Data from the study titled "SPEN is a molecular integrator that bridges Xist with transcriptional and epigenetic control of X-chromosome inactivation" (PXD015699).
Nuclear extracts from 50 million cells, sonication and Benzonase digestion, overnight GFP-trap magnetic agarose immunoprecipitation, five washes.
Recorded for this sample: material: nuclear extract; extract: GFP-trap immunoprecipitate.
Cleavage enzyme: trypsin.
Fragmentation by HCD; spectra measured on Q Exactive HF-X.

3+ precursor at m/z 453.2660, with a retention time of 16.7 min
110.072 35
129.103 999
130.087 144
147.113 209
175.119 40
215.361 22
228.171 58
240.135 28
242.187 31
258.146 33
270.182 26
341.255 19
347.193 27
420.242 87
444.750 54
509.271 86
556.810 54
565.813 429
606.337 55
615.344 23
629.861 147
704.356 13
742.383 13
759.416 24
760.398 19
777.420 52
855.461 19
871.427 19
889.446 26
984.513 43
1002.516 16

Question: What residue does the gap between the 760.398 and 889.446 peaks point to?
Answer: For a gap of 129.048, the match is glutamate (E), with residue mass 129.043.

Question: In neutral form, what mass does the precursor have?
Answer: Result 1356.776 Da; calc: (m/z − 1.00728) × 3.

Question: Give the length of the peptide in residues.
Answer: A total of 11 residues.

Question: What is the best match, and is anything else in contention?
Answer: VKLKERQEAEK
Confidence: almost certain, 99%

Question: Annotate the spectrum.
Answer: y1-H2O at 129.103, y9++ at 565.813, y1 at 147.113, y10++ at 629.861, y1-NH3 at 130.087, y10+++ at 420.242, y8++ at 509.271, b2 at 228.171, b10++ at 606.337, y9-H2O++ at 556.810, y2-H2O at 258.146, int(KL) at 242.187, y3 at 347.193, y7 at 889.446, y6 at 760.398, b3 at 341.255, y7-H2O at 871.427, y6-H2O at 742.383